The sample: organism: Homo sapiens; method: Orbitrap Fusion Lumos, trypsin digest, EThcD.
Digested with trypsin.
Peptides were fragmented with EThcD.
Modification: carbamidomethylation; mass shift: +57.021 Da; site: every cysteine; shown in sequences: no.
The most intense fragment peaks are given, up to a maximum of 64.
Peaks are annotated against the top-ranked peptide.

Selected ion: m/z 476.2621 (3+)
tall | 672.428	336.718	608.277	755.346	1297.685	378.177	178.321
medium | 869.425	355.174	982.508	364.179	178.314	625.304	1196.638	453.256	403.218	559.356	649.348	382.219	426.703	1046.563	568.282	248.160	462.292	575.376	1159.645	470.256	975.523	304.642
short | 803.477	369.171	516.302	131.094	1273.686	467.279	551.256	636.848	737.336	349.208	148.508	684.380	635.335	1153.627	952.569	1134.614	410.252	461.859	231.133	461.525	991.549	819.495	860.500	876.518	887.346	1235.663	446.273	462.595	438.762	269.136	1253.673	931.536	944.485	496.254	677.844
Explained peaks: 248.160 y2 +TK | 349.208 y3 +T | 462.292 y4 +L | 575.376 y5 +L | 672.428 y6 +P | 336.718 y6++ | 819.495 y7 +F | 410.252 y7++ | 876.518 y8 +G | 438.762 y8++ | 991.549 y9 +D | 131.094 z1 +K | 446.273 z4 +LTT | 559.356 z5 +L | 803.477 z7 +FP | 860.500 z8 +G | 975.523 z9 +D | 1046.563 z10 +A | 1159.645 z11 +L | 1273.686 z12 +N | 551.256 b5 | 608.277 b6 +G | 304.642 b6++ | 755.346 b7 +F | 378.177 b7++ | 426.703 b8++ +P | 269.136 c2 +HN | 382.219 c3 +L | 453.256 c4 +A | 568.282 c5 +D | 625.304 c6 +G | 869.425 c8 +FP | 982.508 c9 +L | 1196.638 c11 +LT | 1297.685 c12 +T | 649.348 c12++ | 231.133 y2-NH3 | 636.848 y12-NH3++ | 737.336 b7-H2O | 369.171 b7-H2O++ | 470.256 precursor-H2O+++
Sequences that fit:
- HNLADGFPLLTTK [secure]
Modifications: none
Theoretical neutral mass: 1425.7616 Da
Explained intensity: 83%
Bond coverage: 12 of 12
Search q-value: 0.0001
Measured neutral mass: 1425.764 Da